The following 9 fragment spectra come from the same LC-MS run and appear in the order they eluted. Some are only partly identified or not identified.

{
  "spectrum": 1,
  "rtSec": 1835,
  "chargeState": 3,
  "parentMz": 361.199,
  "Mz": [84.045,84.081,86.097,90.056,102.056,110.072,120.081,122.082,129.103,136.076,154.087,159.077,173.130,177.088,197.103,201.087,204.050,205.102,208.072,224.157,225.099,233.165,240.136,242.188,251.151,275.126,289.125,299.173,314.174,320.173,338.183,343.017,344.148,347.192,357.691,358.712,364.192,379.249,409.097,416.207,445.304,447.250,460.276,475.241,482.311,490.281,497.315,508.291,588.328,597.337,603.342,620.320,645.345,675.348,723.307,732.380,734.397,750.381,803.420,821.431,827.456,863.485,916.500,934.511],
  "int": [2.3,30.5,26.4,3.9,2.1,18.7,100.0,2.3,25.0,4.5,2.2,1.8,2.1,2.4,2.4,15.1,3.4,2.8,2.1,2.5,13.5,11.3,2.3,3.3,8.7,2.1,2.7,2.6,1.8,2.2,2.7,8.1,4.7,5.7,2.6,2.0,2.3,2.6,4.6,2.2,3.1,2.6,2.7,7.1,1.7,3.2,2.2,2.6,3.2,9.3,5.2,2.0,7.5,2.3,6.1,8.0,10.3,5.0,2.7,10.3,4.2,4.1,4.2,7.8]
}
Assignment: FLSHHLKEA
How sure: confident, 99%
Backbone bonds with an ion: 8 of 8 | From protein: Insulin receptor substrate 2 (IRS2, Q9Y4H2)
Marked peaks: 90.06 [y1] | 347.19 [y3] | 460.28 [y4] | 597.34 [y5] | 299.17 [y5^2] | 734.40 [y6] | 821.43 [y7] | 934.51 [y8] | 863.49 [b7] | 201.09 [y2-H2O] | 803.42 [y7-H2O] | 916.50 [y8-H2O] | 233.17 [a2] | 197.10 [internal SH-CO] | 225.10 [internal SH] | 242.19 [internal LK] | 251.15 [internal HL] | 275.13 [internal HH] | 320.17 [internal LSH-H2O] | 338.18 [internal LSH] | 379.25 [internal HLK] | 475.24 [internal LSHH] | 508.29 [internal HLKE] | 84.05 [E-H2O immonium] | 84.08 [K-NH3 immonium] | 86.10 [L/I immonium] | 102.06 [E immonium] | 110.07 [H immonium] | 120.08 [F immonium]

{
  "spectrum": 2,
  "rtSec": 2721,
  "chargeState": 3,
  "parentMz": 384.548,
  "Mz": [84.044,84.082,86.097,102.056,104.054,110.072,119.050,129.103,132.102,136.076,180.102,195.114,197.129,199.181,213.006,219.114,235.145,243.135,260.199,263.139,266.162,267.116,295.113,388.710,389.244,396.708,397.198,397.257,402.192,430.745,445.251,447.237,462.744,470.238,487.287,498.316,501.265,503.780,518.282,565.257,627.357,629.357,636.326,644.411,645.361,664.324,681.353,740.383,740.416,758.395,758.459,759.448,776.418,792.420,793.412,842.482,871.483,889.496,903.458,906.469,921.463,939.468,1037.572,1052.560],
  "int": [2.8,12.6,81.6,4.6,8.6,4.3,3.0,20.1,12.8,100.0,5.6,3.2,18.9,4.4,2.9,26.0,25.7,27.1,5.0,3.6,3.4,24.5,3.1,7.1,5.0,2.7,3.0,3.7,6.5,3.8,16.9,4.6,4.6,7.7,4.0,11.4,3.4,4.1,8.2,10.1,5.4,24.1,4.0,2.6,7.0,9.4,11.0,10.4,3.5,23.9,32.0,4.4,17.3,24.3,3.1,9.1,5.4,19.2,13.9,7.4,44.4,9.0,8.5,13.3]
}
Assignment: VYMNRVKEI
How sure: confident, 99%
Backbone bonds with an ion: 7 of 8 | From protein: Nuclear nucleic acid-binding protein C1D (C1D, Q13901)
Marked peaks: 132.10 [y1] | 389.24 [y3] | 644.41 [y5] | 758.46 [y6] | 889.50 [y7] | 445.25 [y7^2] | 1052.56 [y8] | 263.14 [b2] | 664.32 [b5] | 243.14 [y2-H2O] | 871.48 [y7-H2O] | 235.15 [a2] | 267.12 [internal YM-CO] | 295.11 [internal YM] | 402.19 [internal MNR] | 498.32 [internal NRVK] | 501.27 [internal MNRV] | 565.26 [internal YMNR] | 84.04 [E-H2O immonium] | 84.08 [K-NH3 immonium] | 86.10 [L/I immonium] | 102.06 [E immonium] | 104.05 [M immonium] | 136.08 [Y immonium]

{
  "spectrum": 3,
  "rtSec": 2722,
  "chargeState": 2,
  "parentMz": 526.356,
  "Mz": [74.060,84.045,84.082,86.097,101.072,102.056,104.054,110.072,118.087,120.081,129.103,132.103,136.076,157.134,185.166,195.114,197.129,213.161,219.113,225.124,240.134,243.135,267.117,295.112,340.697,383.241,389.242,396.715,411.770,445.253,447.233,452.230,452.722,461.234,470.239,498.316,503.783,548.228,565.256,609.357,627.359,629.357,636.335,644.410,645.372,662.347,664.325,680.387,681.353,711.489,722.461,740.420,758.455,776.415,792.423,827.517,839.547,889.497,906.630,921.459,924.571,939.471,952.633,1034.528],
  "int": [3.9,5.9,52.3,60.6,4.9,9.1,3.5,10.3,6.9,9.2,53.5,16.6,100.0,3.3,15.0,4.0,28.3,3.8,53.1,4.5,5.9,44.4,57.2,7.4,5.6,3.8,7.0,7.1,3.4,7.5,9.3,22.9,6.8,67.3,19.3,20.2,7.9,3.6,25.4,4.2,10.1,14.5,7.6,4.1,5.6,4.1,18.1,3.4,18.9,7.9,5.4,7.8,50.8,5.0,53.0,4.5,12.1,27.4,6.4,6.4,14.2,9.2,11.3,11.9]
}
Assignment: VLQKRPVIV
How sure: fairly confident, 90%
Backbone bonds with an ion: 5 of 8 | From protein: Gamma-interferon-inducible protein 16 (IFI16, Q16666)
Marked peaks: 118.09 [y1] | 711.49 [y6] | 839.55 [y7] | 952.63 [y8] | 213.16 [b2] | 722.46 [b6] | 411.77 [y7-NH3^2] | 185.17 [a2] | 84.05 [Q-NH3 immonium] | 84.08 [K-NH3 immonium] | 86.10 [L/I immonium] | 101.07 [Q immonium]

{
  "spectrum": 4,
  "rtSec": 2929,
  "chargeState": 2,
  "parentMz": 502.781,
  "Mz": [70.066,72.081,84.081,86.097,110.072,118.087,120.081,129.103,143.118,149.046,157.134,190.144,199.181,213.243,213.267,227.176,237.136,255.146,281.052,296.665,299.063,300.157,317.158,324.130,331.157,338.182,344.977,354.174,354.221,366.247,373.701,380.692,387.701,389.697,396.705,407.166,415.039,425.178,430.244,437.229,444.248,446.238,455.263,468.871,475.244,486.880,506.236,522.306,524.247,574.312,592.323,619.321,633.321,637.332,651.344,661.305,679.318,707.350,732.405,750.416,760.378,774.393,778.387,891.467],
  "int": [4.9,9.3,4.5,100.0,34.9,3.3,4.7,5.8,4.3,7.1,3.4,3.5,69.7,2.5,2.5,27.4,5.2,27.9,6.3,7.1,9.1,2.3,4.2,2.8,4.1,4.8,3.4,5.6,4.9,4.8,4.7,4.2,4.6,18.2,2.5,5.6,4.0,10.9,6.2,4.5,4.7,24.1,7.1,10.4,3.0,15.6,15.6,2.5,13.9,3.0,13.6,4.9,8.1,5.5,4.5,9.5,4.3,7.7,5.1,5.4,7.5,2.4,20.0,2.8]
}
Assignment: LLADHTVHV
How sure: confident, 99%
Backbone bonds with an ion: 8 of 8
Marked peaks: 118.09 [y1] | 255.15 [y2] | 455.26 [y4] | 592.32 [y5] | 296.67 [y5^2] | 707.35 [y6] | 354.17 [y6^2] | 778.39 [y7] | 389.70 [y7^2] | 891.47 [y8] | 446.24 [y8^2] | 227.18 [b2] | 651.34 [b6] | 750.42 [b7] | 237.14 [y2-H2O] | 574.31 [y5-H2O] | 760.38 [y7-H2O] | 380.69 [y7-H2O^2] | 437.23 [y8-H2O^2] | 732.41 [b7-H2O] | 199.18 [a2] | 300.16 [internal LAD] | 324.13 [internal ADH] | 338.18 [internal HTV] | 425.18 [internal ADHT] | 475.24 [internal HTVH] | 72.08 [V immonium] | 86.10 [L/I immonium] | 110.07 [H immonium]

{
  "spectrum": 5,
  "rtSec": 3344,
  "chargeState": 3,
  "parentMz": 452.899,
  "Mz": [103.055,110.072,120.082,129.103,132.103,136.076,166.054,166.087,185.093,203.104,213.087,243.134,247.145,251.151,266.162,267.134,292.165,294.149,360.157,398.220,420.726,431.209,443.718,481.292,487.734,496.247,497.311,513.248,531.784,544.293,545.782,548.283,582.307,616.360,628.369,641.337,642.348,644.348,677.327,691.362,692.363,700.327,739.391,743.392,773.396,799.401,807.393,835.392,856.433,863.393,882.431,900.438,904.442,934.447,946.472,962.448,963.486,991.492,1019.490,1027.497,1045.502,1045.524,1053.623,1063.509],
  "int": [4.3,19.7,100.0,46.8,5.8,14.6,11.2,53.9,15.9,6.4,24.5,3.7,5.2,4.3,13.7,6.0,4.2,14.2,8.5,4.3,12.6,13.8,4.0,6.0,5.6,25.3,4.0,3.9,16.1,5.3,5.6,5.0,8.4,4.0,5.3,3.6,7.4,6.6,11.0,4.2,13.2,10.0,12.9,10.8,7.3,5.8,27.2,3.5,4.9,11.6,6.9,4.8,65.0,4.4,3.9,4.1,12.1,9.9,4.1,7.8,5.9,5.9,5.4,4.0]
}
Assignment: KYLEDRGEVTF
How sure: fairly confident, 90%
Backbone bonds with an ion: 4 of 10 | From protein: Beta-adrenergic receptor kinase 1 (GRK2, P25098)
Marked peaks: 166.09 [y1] | 267.13 [y2] | 292.17 [b2] | 991.49 [b8] | 496.25 [b8^2] | 545.78 [b9^2] | 487.73 [b8-NH3^2] | 963.49 [a8] | 120.08 [F immonium] | 136.08 [Y immonium]

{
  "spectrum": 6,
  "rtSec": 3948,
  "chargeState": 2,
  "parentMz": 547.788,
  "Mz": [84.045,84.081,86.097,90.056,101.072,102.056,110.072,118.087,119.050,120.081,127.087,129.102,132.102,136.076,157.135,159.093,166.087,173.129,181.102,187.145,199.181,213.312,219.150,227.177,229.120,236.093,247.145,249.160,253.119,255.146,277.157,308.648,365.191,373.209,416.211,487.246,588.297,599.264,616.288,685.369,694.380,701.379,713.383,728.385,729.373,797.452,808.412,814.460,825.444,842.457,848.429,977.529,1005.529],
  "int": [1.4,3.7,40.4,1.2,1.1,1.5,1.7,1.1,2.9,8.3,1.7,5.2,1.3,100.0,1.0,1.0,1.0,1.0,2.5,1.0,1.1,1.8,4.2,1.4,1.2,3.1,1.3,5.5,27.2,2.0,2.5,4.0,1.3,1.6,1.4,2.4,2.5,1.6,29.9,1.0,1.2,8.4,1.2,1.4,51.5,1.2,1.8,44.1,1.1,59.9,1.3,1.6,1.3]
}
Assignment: RMQAELLYA
How sure: confident, 99%
Backbone bonds with an ion: 6 of 8
Marked peaks: 90.06 [y1] | 253.12 [y2] | 416.21 [b3] | 487.25 [b4] | 616.29 [b5] | 308.65 [b5^2] | 729.37 [b6] | 365.19 [b6^2] | 842.46 [b7] | 1005.53 [b8] | 599.26 [b5-NH3] | 588.30 [a5] | 701.38 [a6] | 814.46 [a7] | 977.53 [a8] | 199.18 [internal LL-CO] | 227.18 [internal LL] | 249.16 [internal LY-CO] | 277.16 [internal LY] | 84.05 [E-H2O immonium] | 86.10 [L/I immonium] | 101.07 [Q immonium] | 102.06 [E immonium] | 136.08 [Y immonium]

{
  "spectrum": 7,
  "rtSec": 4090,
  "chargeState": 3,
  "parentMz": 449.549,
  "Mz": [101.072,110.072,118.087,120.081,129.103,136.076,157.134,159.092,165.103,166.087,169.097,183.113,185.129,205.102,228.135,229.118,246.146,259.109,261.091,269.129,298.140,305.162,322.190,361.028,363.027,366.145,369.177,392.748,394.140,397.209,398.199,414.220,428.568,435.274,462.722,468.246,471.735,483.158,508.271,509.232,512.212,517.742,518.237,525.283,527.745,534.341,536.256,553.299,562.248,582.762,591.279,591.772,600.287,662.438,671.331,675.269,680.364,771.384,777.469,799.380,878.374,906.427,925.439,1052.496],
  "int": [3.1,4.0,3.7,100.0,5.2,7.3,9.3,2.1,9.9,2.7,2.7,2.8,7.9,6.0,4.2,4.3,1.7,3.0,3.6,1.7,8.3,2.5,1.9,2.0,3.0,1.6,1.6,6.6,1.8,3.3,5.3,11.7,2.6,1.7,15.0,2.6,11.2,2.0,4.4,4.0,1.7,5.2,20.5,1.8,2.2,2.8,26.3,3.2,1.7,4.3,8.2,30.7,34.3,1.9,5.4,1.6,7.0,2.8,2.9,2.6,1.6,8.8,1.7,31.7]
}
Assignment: FQEDRYWRF
How sure: confident, 99%
Backbone bonds with an ion: 8 of 8 | From protein: Matrix metalloproteinase-15 (MMP15, P51511)
Marked peaks: 166.09 [y1] | 322.19 [y2] | 508.27 [y3] | 671.33 [y4] | 414.22 [y5^2] | 471.74 [y6^2] | 536.26 [y7^2] | 600.29 [y8^2] | 591.28 [b8^2] | 305.16 [y2-NH3] | 925.44 [y6-NH3] | 527.75 [y7-NH3^2] | 591.77 [y8-NH3^2] | 259.11 [b2-NH3] | 582.76 [b8-NH3^2] | 101.07 [Q immonium] | 120.08 [F immonium] | 136.08 [Y immonium] | 159.09 [W immonium]

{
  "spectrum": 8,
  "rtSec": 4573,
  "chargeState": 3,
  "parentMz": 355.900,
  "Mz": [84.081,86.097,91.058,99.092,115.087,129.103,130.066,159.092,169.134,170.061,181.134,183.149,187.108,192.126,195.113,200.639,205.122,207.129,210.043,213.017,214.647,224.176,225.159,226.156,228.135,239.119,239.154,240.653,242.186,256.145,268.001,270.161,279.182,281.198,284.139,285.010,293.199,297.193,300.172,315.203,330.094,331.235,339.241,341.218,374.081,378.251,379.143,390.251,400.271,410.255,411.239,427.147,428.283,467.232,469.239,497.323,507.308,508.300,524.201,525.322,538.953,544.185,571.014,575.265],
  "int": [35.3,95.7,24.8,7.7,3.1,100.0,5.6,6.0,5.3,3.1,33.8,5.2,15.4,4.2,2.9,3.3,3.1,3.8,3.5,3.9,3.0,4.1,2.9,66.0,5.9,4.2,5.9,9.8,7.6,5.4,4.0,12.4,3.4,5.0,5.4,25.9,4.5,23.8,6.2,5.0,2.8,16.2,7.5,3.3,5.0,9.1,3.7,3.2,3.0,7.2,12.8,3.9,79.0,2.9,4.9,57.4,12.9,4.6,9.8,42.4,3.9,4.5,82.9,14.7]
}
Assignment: KLWPLPKAL
How sure: fairly confident, 95%
Backbone bonds with an ion: 4 of 8 | From protein: Transducin beta-like protein 3 (TBL3, Q12788)
Marked peaks: 331.24 [y3] | 428.28 [y4] | 214.65 [y4^2] | 242.19 [b2] | 525.32 [b4] | 224.18 [b2-H2O] | 225.16 [b2-NH3] | 410.26 [b3-H2O] | 411.24 [b3-NH3] | 507.31 [b4-H2O] | 400.27 [a3] | 497.32 [a4] | 297.19 [internal PKA] | 339.24 [internal LPK] | 84.08 [K-NH3 immonium] | 86.10 [L/I immonium] | 159.09 [W immonium]

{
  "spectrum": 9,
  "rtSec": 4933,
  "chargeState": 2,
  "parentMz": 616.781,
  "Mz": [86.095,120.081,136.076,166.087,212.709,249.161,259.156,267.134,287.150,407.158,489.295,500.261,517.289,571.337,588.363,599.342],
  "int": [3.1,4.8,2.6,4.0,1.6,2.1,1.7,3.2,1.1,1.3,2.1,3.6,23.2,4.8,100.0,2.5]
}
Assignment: LYQDVMSETF
How sure: tentative, 60%
Also possible: none of these (tentative, 40%)
Marked peaks: 166.09 [y1] | 267.13 [y2] | 249.16 [a2] | 86.10 [L/I immonium] | 120.08 [F immonium] | 136.08 [Y immonium]

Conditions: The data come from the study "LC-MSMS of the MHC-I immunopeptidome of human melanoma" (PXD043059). The origin of the sample is Homo sapiens. The sample: extract: MHC class I immunoprecipitated peptides. Measurement was carried out with no protease digestion. The spectra were recorded on orbitrap.